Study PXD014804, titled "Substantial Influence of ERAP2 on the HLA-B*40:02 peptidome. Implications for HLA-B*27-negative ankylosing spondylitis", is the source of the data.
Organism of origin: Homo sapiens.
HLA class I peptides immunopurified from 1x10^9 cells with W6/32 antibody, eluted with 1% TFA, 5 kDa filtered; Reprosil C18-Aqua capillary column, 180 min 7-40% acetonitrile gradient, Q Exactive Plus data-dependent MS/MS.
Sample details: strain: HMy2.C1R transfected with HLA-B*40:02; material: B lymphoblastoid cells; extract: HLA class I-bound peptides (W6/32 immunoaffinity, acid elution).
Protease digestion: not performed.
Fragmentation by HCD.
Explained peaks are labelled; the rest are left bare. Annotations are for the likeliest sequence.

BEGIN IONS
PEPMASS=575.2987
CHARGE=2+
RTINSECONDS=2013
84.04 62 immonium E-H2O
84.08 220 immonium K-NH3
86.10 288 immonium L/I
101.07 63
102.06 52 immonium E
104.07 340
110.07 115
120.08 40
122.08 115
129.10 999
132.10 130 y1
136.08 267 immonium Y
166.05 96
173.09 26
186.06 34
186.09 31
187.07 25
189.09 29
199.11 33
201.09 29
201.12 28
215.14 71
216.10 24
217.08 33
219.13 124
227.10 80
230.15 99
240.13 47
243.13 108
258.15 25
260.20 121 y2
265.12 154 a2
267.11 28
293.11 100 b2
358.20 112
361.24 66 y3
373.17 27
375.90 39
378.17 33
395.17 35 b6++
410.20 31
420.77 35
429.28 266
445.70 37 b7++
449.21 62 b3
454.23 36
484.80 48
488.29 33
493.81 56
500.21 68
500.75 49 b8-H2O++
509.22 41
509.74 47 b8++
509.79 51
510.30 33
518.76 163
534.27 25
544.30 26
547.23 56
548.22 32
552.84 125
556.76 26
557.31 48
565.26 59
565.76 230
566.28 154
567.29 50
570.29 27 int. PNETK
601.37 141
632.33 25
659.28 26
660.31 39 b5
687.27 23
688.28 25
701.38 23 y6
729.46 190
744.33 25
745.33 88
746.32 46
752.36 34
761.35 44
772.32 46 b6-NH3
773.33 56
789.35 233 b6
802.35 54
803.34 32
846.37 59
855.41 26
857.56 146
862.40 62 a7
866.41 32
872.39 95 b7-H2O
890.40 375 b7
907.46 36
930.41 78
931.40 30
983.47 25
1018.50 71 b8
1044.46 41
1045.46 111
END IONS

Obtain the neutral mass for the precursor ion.
Multiplying (m/z − 1.00728) by 2 gives a neutral mass of 1148.583 Da.

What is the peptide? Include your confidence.
YERPNETKI [near certain]